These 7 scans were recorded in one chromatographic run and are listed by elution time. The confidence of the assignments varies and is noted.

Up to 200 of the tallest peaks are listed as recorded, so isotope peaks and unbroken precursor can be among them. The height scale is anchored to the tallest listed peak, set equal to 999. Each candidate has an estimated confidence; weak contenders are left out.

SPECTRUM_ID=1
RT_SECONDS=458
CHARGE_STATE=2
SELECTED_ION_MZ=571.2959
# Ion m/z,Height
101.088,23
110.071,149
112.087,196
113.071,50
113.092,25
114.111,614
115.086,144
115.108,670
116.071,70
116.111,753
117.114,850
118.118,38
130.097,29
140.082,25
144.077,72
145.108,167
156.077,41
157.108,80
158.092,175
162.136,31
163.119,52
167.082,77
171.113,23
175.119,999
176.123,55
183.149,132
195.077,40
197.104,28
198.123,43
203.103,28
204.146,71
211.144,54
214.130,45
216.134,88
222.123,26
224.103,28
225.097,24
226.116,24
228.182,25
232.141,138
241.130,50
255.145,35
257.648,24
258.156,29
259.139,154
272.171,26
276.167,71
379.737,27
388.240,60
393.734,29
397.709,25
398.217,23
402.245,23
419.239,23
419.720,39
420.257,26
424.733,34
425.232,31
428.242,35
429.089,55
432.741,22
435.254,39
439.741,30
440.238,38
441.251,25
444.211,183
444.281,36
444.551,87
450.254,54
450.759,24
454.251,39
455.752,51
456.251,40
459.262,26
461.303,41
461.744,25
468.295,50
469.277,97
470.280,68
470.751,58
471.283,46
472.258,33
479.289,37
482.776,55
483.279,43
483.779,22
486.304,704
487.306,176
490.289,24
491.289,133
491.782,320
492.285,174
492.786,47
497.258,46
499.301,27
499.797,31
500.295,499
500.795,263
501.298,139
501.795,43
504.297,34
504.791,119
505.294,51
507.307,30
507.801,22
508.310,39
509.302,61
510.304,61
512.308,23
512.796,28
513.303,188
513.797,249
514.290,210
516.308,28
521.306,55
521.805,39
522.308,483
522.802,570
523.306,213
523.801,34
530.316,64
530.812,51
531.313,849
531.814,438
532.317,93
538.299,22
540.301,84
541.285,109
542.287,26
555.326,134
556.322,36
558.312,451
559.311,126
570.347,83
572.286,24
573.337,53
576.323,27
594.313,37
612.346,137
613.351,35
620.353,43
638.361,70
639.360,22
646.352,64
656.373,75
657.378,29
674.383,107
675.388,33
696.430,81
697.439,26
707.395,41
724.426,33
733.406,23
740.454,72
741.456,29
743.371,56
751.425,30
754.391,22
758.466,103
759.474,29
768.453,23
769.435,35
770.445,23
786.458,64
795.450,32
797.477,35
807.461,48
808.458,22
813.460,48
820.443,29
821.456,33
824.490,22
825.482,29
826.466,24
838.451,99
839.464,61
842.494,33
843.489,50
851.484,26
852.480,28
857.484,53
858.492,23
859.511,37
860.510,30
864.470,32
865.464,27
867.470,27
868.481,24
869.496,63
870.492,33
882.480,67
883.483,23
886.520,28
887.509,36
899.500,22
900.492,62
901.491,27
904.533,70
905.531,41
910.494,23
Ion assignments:
112.087  R-NH3 immonium
113.092  R-NH3 immonium isotope
114.111  reporter ion
115.108  reporter ion
116.111  reporter ion
117.114  reporter ion
118.118  reporter ion isotope
145.108  cleaved tag
157.108  y1-H2O
158.092  y1-NH3
175.119  y1
176.123  y1 isotope
204.146  a1
232.141  b1
258.156  y2-H2O
259.139  y2-NH3
276.167  y2
388.240  b2
435.254  b7-H3PO4++
468.295  y4-H2O
469.277  y4-NH3
486.304  y4
487.306  y4 isotope
522.308  precursor-H3PO4++
555.326  y5-H3PO4
558.312  b4-H3PO4
559.311  b4-H3PO4 isotope
656.373  y6-H3PO4
657.378  y6-H3PO4 isotope
768.453  b6-H3PO4
869.496  b7-H3PO4
870.492  b7-H3PO4 isotope
Rank 1: [iTRAQ4plex]-SRTS[Phospho]PITR [0.95]
Elemental formula: C41[13C]3H81N15[15N]O17P; Order not fixed by the main ion series: T3-S4, P5-I6

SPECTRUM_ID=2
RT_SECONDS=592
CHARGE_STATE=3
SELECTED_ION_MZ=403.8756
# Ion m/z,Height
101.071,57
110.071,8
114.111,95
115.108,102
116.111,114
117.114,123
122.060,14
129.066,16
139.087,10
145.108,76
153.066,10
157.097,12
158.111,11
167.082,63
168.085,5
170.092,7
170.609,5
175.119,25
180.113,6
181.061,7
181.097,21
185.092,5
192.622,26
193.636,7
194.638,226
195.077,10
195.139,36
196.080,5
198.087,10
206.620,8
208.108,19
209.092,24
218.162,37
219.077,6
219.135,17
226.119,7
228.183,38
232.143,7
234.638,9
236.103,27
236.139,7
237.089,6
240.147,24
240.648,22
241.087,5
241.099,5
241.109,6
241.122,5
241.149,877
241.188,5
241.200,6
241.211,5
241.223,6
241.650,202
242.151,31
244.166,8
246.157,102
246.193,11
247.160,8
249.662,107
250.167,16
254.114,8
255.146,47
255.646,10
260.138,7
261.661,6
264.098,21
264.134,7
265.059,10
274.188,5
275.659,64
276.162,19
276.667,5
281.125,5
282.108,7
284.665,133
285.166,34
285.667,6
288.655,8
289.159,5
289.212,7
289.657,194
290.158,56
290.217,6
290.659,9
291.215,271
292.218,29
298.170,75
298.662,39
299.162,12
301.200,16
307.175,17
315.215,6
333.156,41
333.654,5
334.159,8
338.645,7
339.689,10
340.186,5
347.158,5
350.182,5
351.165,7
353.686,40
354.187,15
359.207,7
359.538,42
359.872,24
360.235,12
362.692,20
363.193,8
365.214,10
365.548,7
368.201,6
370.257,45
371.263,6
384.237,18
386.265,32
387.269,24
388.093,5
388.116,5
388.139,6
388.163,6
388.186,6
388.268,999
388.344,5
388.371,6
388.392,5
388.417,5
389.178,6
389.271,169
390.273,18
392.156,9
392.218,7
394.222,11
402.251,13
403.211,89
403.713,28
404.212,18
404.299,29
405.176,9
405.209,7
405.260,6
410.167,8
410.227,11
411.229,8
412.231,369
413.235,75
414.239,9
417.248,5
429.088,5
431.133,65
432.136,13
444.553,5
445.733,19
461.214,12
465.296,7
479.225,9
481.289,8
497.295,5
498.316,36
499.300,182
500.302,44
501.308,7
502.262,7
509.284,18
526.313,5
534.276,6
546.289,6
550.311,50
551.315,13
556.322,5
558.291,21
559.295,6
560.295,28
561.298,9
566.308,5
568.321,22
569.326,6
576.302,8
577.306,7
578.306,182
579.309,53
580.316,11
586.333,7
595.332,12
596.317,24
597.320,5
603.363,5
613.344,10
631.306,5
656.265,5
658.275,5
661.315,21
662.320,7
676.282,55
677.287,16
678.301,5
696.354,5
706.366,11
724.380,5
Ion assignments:
101.071  Q immonium
114.111  reporter ion
115.108  reporter ion
116.111  reporter ion
117.114  reporter ion
145.108  cleaved tag
157.097  PS-CO internal
167.082  PS-H2O internal
168.085  PS-H2O internal isotope
185.092  PS internal
194.638  y2++
195.139  y2++ isotope
218.162  a1
226.119  QP internal
246.157  b1
247.160  b1 isotope
265.059  PS[Phospho] internal
274.188  y1-NH3
291.215  y1
292.218  y1 isotope
315.215  a2
370.257  y2-H2O
371.263  y2-H2O isotope
388.268  y2
412.231  b3-H3PO4
413.235  b3-H3PO4 isotope
414.239  b3-H3PO4 2nd isotope
498.316  y3-H2O
499.300  y3-NH3
500.302  y3-NH3 isotope
501.308  y3-NH3 2nd isotope
509.284  b4-H3PO4
586.333  y4-NH3
596.317  b5-H3PO4
597.320  b5-H3PO4 isotope
603.363  y4
676.282  b5-H2O
677.287  b5-H2O isotope
724.380  b6-H3PO4
Rank 1: [iTRAQ4plex]-TPS[Phospho]PSQPK[iTRAQ4plex] [0.95]
Elemental formula: C44[13C]6H85N12[15N]2O18P; Order not fixed by the main ion series: P2-P4, S5-Q6

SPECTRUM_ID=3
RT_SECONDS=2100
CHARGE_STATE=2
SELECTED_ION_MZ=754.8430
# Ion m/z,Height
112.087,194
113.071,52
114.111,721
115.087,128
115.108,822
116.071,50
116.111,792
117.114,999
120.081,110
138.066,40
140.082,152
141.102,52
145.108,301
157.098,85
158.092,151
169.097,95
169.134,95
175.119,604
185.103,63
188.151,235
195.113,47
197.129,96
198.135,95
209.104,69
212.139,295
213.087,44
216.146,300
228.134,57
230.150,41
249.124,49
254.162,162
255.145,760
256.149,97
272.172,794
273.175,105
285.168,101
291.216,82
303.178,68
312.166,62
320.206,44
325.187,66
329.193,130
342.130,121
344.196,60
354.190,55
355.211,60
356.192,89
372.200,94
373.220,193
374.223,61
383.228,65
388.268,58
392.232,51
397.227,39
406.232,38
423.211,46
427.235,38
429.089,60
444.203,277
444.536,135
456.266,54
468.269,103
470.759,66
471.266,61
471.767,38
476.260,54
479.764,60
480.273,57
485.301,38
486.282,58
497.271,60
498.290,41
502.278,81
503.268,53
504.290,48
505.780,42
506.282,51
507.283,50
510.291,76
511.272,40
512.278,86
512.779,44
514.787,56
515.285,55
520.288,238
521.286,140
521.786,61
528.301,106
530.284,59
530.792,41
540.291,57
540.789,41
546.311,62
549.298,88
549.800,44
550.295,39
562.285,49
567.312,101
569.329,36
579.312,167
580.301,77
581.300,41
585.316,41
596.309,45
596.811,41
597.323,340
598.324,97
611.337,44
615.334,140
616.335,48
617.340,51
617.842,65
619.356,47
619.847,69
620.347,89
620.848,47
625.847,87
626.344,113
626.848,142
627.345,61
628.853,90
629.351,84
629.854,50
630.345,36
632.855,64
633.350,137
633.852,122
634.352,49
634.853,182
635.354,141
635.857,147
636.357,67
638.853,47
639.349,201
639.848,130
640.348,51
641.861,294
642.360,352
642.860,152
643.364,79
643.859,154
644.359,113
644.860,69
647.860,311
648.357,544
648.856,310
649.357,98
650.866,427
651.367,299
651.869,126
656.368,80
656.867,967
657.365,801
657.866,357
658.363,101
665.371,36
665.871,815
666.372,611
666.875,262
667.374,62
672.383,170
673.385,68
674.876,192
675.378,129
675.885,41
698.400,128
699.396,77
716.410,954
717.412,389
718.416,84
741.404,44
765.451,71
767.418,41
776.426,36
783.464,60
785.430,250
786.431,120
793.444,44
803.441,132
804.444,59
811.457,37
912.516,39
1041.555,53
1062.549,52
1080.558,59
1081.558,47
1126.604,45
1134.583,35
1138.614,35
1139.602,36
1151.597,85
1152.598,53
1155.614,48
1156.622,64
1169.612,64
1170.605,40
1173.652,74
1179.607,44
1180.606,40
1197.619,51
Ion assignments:
112.087  R-NH3 immonium
114.111  reporter ion
115.108  reporter ion
116.111  reporter ion
117.114  reporter ion
120.081  F immonium
145.108  cleaved tag
158.092  y1-NH3
175.119  y1
188.151  a1
216.146  b1
254.162  y2-H2O
255.145  y2-NH3
256.149  y2-NH3 isotope
272.172  y2
273.175  y2 isotope
285.168  b2-H2O
303.178  b2
344.196  PVF internal
355.211  y3-H2O
356.192  y3-NH3
372.200  b3-H3PO4
373.220  y3
374.223  y3 isotope
502.278  y4-H2O
520.288  y4
521.286  y4 isotope
528.301  b4-H3PO4
619.356  y5
698.400  y6-H2O
716.410  y6
717.412  y6 isotope
718.416  y6 2nd isotope
785.430  y7-H3PO4
786.431  y7-H3PO4 isotope
Rank 1: [iTRAQ4plex]-ASS[Phospho]RS[Phospho]PVFTPR [0.65]; or [iTRAQ4plex]-AS[Phospho]SRS[Phospho]PVFTPR [0.30]
Localization is not certain.

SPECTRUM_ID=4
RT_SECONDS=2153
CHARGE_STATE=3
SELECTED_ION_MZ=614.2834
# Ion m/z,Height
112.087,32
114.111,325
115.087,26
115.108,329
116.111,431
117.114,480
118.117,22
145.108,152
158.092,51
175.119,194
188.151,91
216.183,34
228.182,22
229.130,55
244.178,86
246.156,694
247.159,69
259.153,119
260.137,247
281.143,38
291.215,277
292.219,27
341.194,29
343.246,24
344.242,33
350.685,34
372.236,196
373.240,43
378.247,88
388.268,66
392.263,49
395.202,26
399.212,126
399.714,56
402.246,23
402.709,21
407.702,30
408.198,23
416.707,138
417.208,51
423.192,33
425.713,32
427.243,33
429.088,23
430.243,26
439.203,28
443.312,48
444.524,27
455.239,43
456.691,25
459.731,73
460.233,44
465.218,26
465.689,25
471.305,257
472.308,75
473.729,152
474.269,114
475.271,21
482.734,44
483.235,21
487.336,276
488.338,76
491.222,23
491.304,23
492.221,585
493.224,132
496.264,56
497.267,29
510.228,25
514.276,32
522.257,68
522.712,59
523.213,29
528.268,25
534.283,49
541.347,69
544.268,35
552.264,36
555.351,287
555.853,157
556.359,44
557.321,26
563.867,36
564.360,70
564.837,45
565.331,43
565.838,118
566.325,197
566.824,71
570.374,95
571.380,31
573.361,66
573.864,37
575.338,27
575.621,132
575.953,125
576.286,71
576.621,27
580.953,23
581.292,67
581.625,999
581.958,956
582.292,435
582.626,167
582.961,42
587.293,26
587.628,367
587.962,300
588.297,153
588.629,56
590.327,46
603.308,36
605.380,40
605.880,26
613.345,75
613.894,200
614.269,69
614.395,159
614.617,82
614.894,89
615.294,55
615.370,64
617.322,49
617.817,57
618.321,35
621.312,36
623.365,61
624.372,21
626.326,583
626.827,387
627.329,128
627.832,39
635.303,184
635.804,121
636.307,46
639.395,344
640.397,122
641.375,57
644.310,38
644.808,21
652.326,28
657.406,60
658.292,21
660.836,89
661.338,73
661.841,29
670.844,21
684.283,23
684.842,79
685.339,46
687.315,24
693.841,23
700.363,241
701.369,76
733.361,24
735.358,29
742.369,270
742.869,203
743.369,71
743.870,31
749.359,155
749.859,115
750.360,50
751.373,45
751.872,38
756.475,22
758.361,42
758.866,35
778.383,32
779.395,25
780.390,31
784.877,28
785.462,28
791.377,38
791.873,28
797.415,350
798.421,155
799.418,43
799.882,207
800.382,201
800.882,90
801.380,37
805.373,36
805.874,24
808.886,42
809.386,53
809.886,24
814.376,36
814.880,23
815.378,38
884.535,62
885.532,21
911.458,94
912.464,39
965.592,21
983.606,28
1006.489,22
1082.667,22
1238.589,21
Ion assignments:
112.087  R-NH3 immonium
114.111  reporter ion
115.108  reporter ion
116.111  reporter ion
117.114  reporter ion
118.117  reporter ion isotope
145.108  cleaved tag
158.092  y1-NH3
175.119  y1
229.130  y2-NH3
246.156  y2
247.159  y2 isotope
260.137  b1
341.194  PSR internal
350.685  y6++
395.202  a2
399.212  y7++
399.714  y7++ isotope
416.707  b6-H3PO4++
417.208  b6-H3PO4++ isotope
455.239  PSRN internal
456.691  b6-H2O++
473.729  b7-H3PO4++
474.269  y4
475.271  y4 isotope
492.221  b3-H3PO4
493.224  b3-H3PO4 isotope
522.257  b8-H3PO4++
522.712  b7++
523.213  b7++ isotope
534.283  y9++
552.264  PPEVE internal
581.625  precursor-H3PO4+++
581.958  precursor-H3PO4+++ isotope
582.292  precursor-H3PO4+++ 2nd isotope
582.626  precursor-H3PO4+++ 3rd isotope
603.308  y5
617.322  y11-H2O++
617.817  y11-NH3++
618.321  y11-NH3++ isotope
626.326  y11++
626.827  y11++ isotope
627.329  y11++ 2nd isotope
627.832  y11++ 3rd isotope
635.303  b10-H3PO4++
635.804  b10-H3PO4++ isotope
636.307  b10-H3PO4++ 2nd isotope
660.836  y12-H3PO4++
661.338  y12-H3PO4++ isotope
661.841  y12-H3PO4++ 2nd isotope
684.842  b11-H3PO4++
685.339  b11-H3PO4++ isotope
700.363  y6
701.369  y6 isotope
742.369  y13-H3PO4++
742.869  y13-H3PO4++ isotope
743.369  y13-H3PO4++ 2nd isotope
743.870  y13-H3PO4++ 3rd isotope
749.359  b12-H3PO4++
749.859  b12-H3PO4++ isotope
750.360  b12-H3PO4++ 2nd isotope
780.390  y7-NH3
784.877  b13-H3PO4++
797.415  y7
798.421  y7 isotope
799.418  y7 2nd isotope
911.458  y8
912.464  y8 isotope
Rank 1: [iTRAQ4plex]-DYS[Phospho]PSRNPPEVEAR [0.98]
Elemental formula: C72[13C]3H118N22[15N]O29P; Order not fixed by the main ion series: Y2-S3, P4-S5, V11-E12

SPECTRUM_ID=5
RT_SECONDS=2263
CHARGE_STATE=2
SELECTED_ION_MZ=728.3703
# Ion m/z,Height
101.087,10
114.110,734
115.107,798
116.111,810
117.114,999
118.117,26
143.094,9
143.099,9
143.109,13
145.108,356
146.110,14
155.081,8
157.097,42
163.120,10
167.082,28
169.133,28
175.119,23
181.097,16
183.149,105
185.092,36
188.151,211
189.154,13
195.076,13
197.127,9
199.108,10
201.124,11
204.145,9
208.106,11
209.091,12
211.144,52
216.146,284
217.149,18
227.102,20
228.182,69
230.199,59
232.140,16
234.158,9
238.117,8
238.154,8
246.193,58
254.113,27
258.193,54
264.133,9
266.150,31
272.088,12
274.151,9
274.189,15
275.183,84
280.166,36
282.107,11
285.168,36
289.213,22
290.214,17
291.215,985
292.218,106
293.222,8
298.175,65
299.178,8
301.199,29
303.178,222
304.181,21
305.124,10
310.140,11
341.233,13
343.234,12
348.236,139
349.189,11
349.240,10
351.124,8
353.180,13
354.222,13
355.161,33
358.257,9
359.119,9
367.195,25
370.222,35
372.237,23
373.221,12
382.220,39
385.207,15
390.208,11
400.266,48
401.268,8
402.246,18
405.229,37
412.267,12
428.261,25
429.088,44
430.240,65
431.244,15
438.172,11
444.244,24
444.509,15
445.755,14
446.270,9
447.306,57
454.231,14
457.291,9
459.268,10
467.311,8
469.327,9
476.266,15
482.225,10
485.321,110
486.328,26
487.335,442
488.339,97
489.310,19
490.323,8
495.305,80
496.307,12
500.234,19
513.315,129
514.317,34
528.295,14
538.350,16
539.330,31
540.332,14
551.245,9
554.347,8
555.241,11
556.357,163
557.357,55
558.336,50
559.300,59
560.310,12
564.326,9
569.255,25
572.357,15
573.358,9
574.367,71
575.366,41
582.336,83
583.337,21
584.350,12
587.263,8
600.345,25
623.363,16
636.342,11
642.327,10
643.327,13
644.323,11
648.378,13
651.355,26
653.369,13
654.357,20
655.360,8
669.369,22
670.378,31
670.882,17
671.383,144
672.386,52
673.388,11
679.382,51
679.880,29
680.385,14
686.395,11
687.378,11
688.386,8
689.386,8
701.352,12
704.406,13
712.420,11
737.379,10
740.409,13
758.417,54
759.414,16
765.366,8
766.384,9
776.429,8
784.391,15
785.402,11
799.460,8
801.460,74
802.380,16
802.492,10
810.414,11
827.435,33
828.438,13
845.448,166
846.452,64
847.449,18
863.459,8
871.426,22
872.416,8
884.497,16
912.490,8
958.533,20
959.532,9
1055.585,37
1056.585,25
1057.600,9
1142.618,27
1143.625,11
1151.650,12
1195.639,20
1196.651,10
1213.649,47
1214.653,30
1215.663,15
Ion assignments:
114.110  reporter ion
115.107  reporter ion
116.111  reporter ion
117.114  reporter ion
118.117  reporter ion isotope
145.108  cleaved tag
146.110  cleaved tag isotope
157.097  SP-CO internal
167.082  SP-H2O internal
169.133  PV-CO internal
183.149  PL-CO internal
185.092  SP internal
188.151  a1
189.154  a1 isotope
197.127  PV internal
201.124  LS internal
211.144  PL internal
216.146  b1
217.149  b1 isotope
274.189  y1-NH3
275.183  a2
280.166  SPL-H2O internal
285.168  b2-H2O
291.215  y1
292.218  y1 isotope
293.222  y1 2nd isotope
298.175  SPL internal
299.178  SPL internal isotope
303.178  b2
304.181  b2 isotope
372.237  a3
382.220  b3-H2O
385.207  SPLS internal
469.327  y3-H2O
485.321  a4
486.328  a4 isotope
487.335  y3
488.339  y3 isotope
495.305  b4-H2O
496.307  b4-H2O isotope
500.234  PLSSD internal
513.315  b4
514.317  b4 isotope
528.295  y9-H3PO4++
556.357  y4-H3PO4
557.357  y4-H3PO4 isotope
582.336  b5-H2O
583.337  b5-H2O isotope
600.345  b5
669.369  b6-H2O
671.383  y5-H3PO4
672.386  y5-H3PO4 isotope
673.388  y5-H3PO4 2nd isotope
679.382  precursor-H3PO4++
679.880  precursor-H3PO4++ isotope
680.385  precursor-H3PO4++ 2nd isotope
687.378  b6
688.386  b6 isotope
758.417  y6-H3PO4
759.414  y6-H3PO4 isotope
784.391  b7-H2O
845.448  y7-H3PO4
846.452  y7-H3PO4 isotope
847.449  y7-H3PO4 2nd isotope
871.426  b8-H3PO4
958.533  y8-H3PO4
959.532  y8-H3PO4 isotope
1055.585  y9-H3PO4
1056.585  y9-H3PO4 isotope
1142.618  y10-H3PO4
1143.625  y10-H3PO4 isotope
Rank 1: [iTRAQ4plex]-ASPLSSDS[Phospho]PVK[iTRAQ4plex] [0.55]; or [iTRAQ4plex]-ASPLSS[Phospho]DSPVK[iTRAQ4plex] [0.45]
Localization is not certain.

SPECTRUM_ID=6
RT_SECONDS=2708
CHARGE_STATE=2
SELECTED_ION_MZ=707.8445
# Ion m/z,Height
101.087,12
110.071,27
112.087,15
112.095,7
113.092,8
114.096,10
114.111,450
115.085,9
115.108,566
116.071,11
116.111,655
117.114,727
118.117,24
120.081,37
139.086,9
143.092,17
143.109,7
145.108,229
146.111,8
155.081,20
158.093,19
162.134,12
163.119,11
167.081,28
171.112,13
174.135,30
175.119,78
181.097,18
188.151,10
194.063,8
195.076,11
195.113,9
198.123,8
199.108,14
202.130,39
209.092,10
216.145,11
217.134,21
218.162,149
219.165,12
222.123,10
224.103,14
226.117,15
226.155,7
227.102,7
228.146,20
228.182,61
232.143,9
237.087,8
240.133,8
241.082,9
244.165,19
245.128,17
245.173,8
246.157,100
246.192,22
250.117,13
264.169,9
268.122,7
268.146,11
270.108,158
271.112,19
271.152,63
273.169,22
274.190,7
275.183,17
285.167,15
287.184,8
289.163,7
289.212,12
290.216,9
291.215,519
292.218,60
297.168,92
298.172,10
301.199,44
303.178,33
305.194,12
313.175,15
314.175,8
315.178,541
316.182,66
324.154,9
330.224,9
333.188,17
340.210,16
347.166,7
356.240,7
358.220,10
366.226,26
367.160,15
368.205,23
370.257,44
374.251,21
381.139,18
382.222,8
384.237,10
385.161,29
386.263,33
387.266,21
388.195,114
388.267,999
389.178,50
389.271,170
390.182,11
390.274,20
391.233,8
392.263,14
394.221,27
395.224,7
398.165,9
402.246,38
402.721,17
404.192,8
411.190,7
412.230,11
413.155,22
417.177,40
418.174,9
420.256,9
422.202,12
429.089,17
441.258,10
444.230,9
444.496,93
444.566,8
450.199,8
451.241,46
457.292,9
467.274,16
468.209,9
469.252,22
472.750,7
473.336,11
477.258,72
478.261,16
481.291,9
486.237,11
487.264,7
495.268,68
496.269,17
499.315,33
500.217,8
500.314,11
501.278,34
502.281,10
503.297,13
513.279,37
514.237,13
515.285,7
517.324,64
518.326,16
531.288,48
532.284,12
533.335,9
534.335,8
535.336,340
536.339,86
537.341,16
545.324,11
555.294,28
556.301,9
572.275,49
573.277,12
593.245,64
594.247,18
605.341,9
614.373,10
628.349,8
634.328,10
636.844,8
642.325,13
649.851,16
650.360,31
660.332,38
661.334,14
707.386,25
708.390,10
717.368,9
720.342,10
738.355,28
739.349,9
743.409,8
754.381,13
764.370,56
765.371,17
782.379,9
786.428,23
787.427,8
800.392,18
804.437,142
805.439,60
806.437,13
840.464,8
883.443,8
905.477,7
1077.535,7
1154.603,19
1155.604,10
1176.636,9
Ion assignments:
114.111  reporter ion
115.108  reporter ion
116.111  reporter ion
117.114  reporter ion
118.117  reporter ion isotope
120.081  F immonium
145.108  cleaved tag
146.111  cleaved tag isotope
155.081  PG internal
171.112  PT-CO internal
181.097  PT-H2O internal
199.108  PT internal
217.134  FP-CO internal
218.162  a1
219.165  a1 isotope
245.128  FP internal
246.157  b1
270.108  PGD internal
271.112  PGD internal isotope
274.190  y1-NH3
291.215  y1
292.218  y1 isotope
315.178  b2-H3PO4
316.182  b2-H3PO4 isotope
370.257  y2-H2O
385.161  a2
388.267  y2
389.271  y2 isotope
390.274  y2 2nd isotope
402.721  y6++
412.230  b3-H3PO4
413.155  b2
417.177  PGDF internal
468.209  PTPGD internal
513.279  b4-H3PO4
517.324  y3-H2O
518.326  y3-H2O isotope
535.336  y3
536.339  y3 isotope
537.341  y3 2nd isotope
593.245  b4-H2O
594.247  b4-H2O isotope
650.360  y4
782.379  b7-H3PO4
786.428  y6-H2O
787.427  y6-H2O isotope
804.437  y6
805.439  y6 isotope
806.437  y6 2nd isotope
905.477  y7
Rank 1: [iTRAQ4plex]-TS[Phospho]PTPGDFPK[iTRAQ4plex] [0.95]
Elemental formula: C55[13C]6H96N13[15N]2O21P; Order not fixed by the main ion series: P5-G6

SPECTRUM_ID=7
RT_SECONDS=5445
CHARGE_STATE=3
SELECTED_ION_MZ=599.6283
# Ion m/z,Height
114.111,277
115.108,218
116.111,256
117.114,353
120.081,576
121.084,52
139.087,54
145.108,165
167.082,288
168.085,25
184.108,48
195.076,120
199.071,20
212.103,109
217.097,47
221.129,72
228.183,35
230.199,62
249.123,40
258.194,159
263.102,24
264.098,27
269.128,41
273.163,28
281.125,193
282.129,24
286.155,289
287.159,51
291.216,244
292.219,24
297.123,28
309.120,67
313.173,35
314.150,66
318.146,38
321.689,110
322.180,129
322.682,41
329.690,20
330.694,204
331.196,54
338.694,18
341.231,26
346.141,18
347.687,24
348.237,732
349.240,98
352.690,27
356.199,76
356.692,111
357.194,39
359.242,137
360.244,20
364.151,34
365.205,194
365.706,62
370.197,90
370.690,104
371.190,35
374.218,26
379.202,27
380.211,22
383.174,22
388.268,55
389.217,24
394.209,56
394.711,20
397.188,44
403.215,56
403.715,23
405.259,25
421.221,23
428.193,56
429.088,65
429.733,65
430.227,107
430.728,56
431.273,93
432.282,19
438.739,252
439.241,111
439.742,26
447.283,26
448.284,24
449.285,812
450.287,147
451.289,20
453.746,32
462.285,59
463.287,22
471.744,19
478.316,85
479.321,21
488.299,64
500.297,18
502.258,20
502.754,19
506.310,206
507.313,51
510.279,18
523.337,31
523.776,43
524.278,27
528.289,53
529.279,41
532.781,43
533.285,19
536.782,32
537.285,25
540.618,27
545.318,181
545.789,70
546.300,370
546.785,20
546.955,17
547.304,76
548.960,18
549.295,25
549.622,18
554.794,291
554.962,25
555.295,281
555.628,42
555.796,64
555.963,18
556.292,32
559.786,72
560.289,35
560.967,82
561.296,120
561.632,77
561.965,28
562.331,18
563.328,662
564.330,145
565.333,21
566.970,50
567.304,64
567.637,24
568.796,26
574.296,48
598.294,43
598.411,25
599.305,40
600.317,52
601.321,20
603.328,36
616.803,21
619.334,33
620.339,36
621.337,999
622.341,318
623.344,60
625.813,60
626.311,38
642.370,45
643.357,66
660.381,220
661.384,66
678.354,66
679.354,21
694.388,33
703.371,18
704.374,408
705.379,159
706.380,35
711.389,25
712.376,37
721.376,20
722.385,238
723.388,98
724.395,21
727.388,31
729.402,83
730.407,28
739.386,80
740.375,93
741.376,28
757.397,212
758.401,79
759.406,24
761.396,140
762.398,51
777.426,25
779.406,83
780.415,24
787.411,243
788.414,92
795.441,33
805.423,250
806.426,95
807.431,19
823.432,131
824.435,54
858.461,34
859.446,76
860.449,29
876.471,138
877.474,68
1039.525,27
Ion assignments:
114.111  reporter ion
115.108  reporter ion
116.111  reporter ion
117.114  reporter ion
120.081  F immonium
121.084  F immonium isotope
145.108  cleaved tag
184.108  PN-CO internal
212.103  PN internal
221.129  TF-CO internal
230.199  a1
249.123  TF internal
258.194  b1
263.102  FD internal
273.163  y4-H2O++
291.216  y1
292.219  y1 isotope
321.689  y5-H2O++
322.180  y5-NH3++
322.682  y5-NH3++ isotope
330.694  y5++
331.196  y5++ isotope
341.231  b2-H2O
346.141  TFD-H2O internal
348.237  y2
349.240  y2 isotope
359.242  b2
360.244  b2 isotope
364.151  TFD internal
365.205  y6-H3PO4++
365.706  y6-H3PO4++ isotope
431.273  y3-H2O
438.739  y7-H3PO4++
439.241  y7-H3PO4++ isotope
439.742  y7-H3PO4++ 2nd isotope
449.285  y3
450.287  y3 isotope
451.289  y3 2nd isotope
478.316  a3
479.321  a3 isotope
488.299  b3-H2O
506.310  b3
507.313  b3 isotope
545.318  y4-H2O
546.300  y4-NH3
547.304  y4-NH3 isotope
563.328  y4
564.330  y4 isotope
565.333  y4 2nd isotope
566.970  precursor-H3PO4+++
567.304  precursor-H3PO4+++ isotope
567.637  precursor-H3PO4+++ 2nd isotope
603.328  b4-H2O
621.337  b4
622.341  b4 isotope
623.344  b4 2nd isotope
642.370  y5-H2O
643.357  y5-NH3
660.381  y5
661.384  y5 isotope
694.388  a5
704.374  b5-H2O
705.379  b5-H2O isotope
706.380  b5-H2O 2nd isotope
722.385  b5
723.388  b5 isotope
724.395  b5 2nd isotope
729.402  y6-H3PO4
730.407  y6-H3PO4 isotope
795.441  a6
805.423  b6-H2O
806.426  b6-H2O isotope
807.431  b6-H2O 2nd isotope
823.432  b6
824.435  b6 isotope
876.471  y7-H3PO4
877.474  y7-H3PO4 isotope
1039.525  b8-H3PO4
Rank 1: [iTRAQ4plex]-LTFDTTFS[Phospho]PNTGK[iTRAQ4plex] [0.99]
Elemental formula: C72[13C]6H122N17[15N]2O27P; Order not fixed by the main ion series: F7-S8

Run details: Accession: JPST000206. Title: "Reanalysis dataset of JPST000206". Organism of origin: Homo sapiens. Quantitative phosphoproteomics comparing a metastatic clone of the colorectal cancer cell line HCT116 with its non-metastatic parent clone. Experimental condition: strain: HCT116; material: cells; extract: IMAC phosphopeptide enrichment; itraq mix: metastatic clone (116, 117) and non-metastatic parent clone (114, 115). The proteins underwent trypsin digestion. Acquired on LTQ Orbitrap Velos.